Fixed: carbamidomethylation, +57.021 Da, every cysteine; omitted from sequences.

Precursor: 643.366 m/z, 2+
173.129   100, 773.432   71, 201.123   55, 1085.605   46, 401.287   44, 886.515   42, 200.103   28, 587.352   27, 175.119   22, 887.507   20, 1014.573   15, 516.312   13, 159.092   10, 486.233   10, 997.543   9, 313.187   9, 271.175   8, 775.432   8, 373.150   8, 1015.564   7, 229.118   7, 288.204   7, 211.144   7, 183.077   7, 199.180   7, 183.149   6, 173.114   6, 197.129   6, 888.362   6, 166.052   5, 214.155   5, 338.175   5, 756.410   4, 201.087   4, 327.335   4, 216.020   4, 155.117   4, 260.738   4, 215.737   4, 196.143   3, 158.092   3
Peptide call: TVAQLWADLIR
Conf.: 99%
Mods: none | Cleavages seen: 9 of 10 | Protein match: Alpha-aminoadipate reductase (MMYC01_203516, A0A175W7A4)
Peaks accounted for: 175.119 y1 | 288.204 y2 | 401.287 y3 | 516.312 y4 | 587.352 y5 | 773.432 y6 | 886.515 y7 | 1014.573 y8 | 1085.605 y9 | 201.123 b2 | 158.092 y1-NH3 | 271.175 y2-NH3 | 756.410 y6-NH3 | 997.543 y8-NH3 | 173.129 a2 | 200.103 int AQ | 229.118 int DL | 313.187 int AQL | 373.150 int WAD | 486.233 int LWAD | 159.092 W immonium

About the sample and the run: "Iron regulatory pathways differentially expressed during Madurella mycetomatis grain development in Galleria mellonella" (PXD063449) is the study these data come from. The biological source of the sample is Madurella mycetomatis. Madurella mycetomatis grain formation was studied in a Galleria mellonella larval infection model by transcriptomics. The proteins were cleaved with trypsin. Which instrument and fragmentation? Q Exactive and HCD.